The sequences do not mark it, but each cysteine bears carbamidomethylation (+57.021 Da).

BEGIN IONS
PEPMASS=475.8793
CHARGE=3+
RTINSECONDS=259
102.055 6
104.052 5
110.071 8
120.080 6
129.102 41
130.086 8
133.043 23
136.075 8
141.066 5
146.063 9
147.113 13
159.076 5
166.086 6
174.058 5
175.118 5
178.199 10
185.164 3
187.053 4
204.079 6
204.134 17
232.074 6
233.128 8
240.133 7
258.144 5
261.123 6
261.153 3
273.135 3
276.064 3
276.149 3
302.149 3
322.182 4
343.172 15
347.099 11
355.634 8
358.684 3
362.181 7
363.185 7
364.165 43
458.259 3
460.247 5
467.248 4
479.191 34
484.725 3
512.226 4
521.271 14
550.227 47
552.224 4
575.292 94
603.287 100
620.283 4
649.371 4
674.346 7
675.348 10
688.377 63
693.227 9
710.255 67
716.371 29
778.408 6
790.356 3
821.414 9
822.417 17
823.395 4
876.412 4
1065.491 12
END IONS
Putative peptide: GERPYICADCGK
Match confidence: 99%
Molecular formula: C58H92N18O20S2
Precursor mass error: -1.1 ppm
Share of listed intensity explained: 75%
Bond coverage: 9 of 11
Precursor neutral mass: 1424.616 Da
Residues the ladder does not order: G1-E2, P4-Y5
Interpreted peaks:
603.287	b(5)
575.292	a(5)
710.255	y(6)
688.377	a(6)
550.227	y(5)
364.165	y(3)
129.102	y(1)-H2O
479.191	y(4)
716.371	b(6)
133.043	imm(C(cam))
204.134	y(2)
343.172	b(3)
147.113	y(1)
347.099	int(CAD)
693.227	y(6)-NH3
130.086	y(1)-NH3
136.075	imm(Y)
355.634	y(6) 2+
233.128	int(PY-CO)
232.074	int(CA)
204.079	int(CA-CO)
102.055	imm(E)
261.123	int(PY)
159.076	a(2)
620.283	y(10) 2+
276.064	int(DC)
302.149	b(5) 2+

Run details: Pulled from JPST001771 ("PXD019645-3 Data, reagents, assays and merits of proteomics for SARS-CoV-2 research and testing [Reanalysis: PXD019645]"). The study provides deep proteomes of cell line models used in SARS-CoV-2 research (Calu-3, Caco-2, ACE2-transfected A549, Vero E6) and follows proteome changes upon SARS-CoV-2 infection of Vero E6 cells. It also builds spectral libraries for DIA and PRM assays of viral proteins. Recorded for this sample: material: cells. Digest: trypsin. Spectrometer: Orbitrap Fusion Lumos.